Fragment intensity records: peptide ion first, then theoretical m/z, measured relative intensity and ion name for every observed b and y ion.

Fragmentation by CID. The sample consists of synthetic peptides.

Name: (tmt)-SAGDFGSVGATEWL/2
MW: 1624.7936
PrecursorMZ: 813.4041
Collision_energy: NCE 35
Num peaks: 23
317.202 18 b1
318.181 321 y2
388.239 18 b2
445.261 18 b3
447.224 36 y3
548.271 161 y4
560.288 125 b4
619.309 250 y5
676.330 464 y6
707.356 321 b5
764.378 161 b6
775.398 196 y7
851.410 250 b7
862.430 54 y8
919.452 107 y9
950.478 928 b8
1007.500 268 b9
1066.520 71 y10
1078.537 464 b10
1179.584 196 b11
1181.547 18 y11
1308.627 999 b12
1309.606 535 y13

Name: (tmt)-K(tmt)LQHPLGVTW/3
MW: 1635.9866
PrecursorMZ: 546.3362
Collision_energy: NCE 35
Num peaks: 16
205.097 139 y1
306.145 389 y2
414.789 55 b3++
462.235 28 y4
469.248 194 y8++
483.318 624 b4++
525.790 28 y9++
531.845 69 b5++
587.428 28 b1
588.387 430 b6++
616.898 264 b7++
666.432 999 b8++
672.372 139 y6
716.956 624 b9++
828.571 14 b3
965.630 28 b4

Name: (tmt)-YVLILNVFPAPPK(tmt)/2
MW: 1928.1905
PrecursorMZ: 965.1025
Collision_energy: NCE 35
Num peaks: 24
376.276 617 y1
393.234 59 b1
473.328 147 y2
492.302 764 b2
570.381 999 y3
605.386 353 b3
606.371 500 y9++
641.418 88 y4
718.470 382 b4
719.455 118 y11++
738.471 676 y5
831.554 411 b5
885.540 676 y6
945.597 441 b6
984.608 88 y7
1044.666 735 b7
1098.651 235 y8
1191.734 646 b8
1211.735 235 y9
1324.819 206 y10
1359.824 264 b10
1437.903 88 y11
1536.972 118 y12
1553.929 118 b12

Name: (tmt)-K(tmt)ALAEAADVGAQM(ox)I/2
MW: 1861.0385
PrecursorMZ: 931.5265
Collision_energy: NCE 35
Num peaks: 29
279.137 20 y2
407.196 40 y3
478.233 10 y4
535.254 60 y5
557.355 60 b7++
587.428 70 b1
614.869 769 b8++
634.323 110 y6
658.465 40 b2
664.403 250 b9++
692.914 320 b10++
728.432 240 b11++
749.350 30 y7
771.549 90 b3
792.461 999 b12++
820.387 30 y8
842.586 150 b4
865.979 529 b13++
891.424 60 y9
971.629 180 b5
1020.467 10 y10
1042.666 150 b6
1091.504 10 y11
1113.703 220 b7
1228.730 500 b8
1327.799 430 b9
1384.820 110 b10
1455.857 210 b11
1583.916 70 b12

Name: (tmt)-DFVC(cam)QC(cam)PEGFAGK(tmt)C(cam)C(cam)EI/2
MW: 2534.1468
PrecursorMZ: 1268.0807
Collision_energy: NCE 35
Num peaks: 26
492.266 220 b2
591.334 290 b3
751.365 190 b4
879.423 360 b5
938.464 100 y5
977.981 230 b13++
995.485 480 y6
1022.452 60 y15++
1039.454 609 b6
1057.997 150 b14++
1066.522 420 y7
1136.507 40 b7
1138.012 110 b15++
1202.533 769 b16++
1213.591 210 y8
1270.612 90 y9
1322.571 110 b9
1399.655 60 y10
1469.639 220 b10
1496.708 999 y11
1540.676 190 b11
1597.698 40 b12
1656.738 330 y12
1784.797 70 y13
1944.827 220 y14
1954.956 20 b13

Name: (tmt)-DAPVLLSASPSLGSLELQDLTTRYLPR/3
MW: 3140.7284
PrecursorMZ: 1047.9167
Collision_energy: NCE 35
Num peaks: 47
345.197 160 b1
385.256 20 y3
416.234 190 b2
453.761 10 y7++
510.303 250 y8++
513.287 80 b3
548.319 40 y4
567.817 40 y9++
612.355 170 b4
631.846 20 y10++
688.388 130 y11++
704.420 10 y5
725.440 280 b5
752.910 10 y12++
805.468 10 y6
809.452 30 y13++
838.524 200 b6
852.968 30 y14++
881.478 60 y15++
906.516 20 y7
925.556 110 b7
938.020 30 y16++
981.536 20 y17++
996.593 110 b8
1019.600 170 y8
1030.063 280 y18++
1073.579 140 y19++
1083.625 180 b9
1109.097 180 y20++
1134.627 40 y9
1152.613 420 y21++
1209.155 310 y22++
1262.685 20 y10
1265.697 260 y23++
1267.710 30 b11
1297.716 50 b23++
1315.232 70 y24++
1363.758 999 y25++
1375.769 30 y11
1379.247 50 b24++
1380.794 30 b12
1399.276 490 y26++
1435.789 120 b25++
1484.316 90 b26++
1524.847 10 b14
1637.931 10 b15
1766.974 20 b16

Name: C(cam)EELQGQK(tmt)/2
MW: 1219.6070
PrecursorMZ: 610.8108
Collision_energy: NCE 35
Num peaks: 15
290.081 100 b2
376.276 330 y1
401.753 40 y5++
419.123 230 b3
466.274 20 y6++
504.334 190 y2
532.207 320 b4
561.356 999 y3
660.266 340 b5
689.414 380 y4
717.287 70 b6
802.498 150 y5
845.346 210 b7
931.541 110 y6
1060.584 30 y7

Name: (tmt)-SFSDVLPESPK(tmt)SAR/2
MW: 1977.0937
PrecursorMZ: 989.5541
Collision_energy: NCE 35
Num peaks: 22
464.271 77 b2
551.303 102 b3
607.359 26 y9++
656.893 179 y10++
666.330 948 b4
765.398 487 b5
787.499 128 y5
831.457 51 y13++
874.531 435 y6
878.482 768 b6
902.498 77 b13++
975.535 26 b7
1003.573 26 y7
1100.626 999 y8
1104.578 230 b8
1191.609 26 b9
1213.710 307 y9
1312.779 487 y10
1427.806 51 y11
1514.838 102 y12
1661.906 26 y13
1803.989 77 b13

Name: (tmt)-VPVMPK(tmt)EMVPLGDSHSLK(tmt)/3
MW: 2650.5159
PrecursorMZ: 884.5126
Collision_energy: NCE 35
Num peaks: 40
329.239 140 b1
376.276 100 y1
486.769 20 y7++
489.360 40 y2
525.360 30 b3
555.859 10 b6++
576.392 50 y3
591.838 60 y9++
620.380 50 b7++
641.372 20 y10++
656.400 60 b4
685.901 90 b8++
706.892 30 y11++
713.451 70 y4
735.435 250 b9++
753.453 20 b5
771.413 50 y12++
783.961 30 b10++
800.483 160 y5
840.503 90 b11++
869.014 180 b12++
915.510 50 y6
926.527 160 b13++
970.044 40 b14++
972.531 40 y7
998.569 140 y14++
1038.573 50 b15++
1064.089 30 y15++
1082.089 40 b16++
1085.615 20 y8
1110.711 20 b6
1113.623 30 y16++
1138.631 90 b17++
1162.150 999 y17++
1182.668 270 y9
1239.754 30 b7
1281.736 20 y10
1412.777 20 y11
1469.862 20 b9
1541.819 10 y12

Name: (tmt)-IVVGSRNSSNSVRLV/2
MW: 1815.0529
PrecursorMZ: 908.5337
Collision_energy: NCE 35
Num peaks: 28
343.254 190 b1
387.271 48 y3
442.323 166 b2
486.340 48 y4
541.391 190 b3
573.372 71 y5
598.413 71 b4
622.351 71 b10++
638.342 48 y12++
665.867 71 b11++
685.445 48 b5
687.415 143 y6
715.402 190 b12++
737.410 71 y14++
774.447 119 y7
793.452 975 b13++
841.546 404 b6
849.994 999 b14++
861.479 238 y8
955.589 48 b7
975.522 166 y9
1042.621 48 b8
1129.653 24 b9
1243.696 48 b10
1275.676 24 y12
1330.728 48 b11
1374.745 24 y13
1429.796 48 b12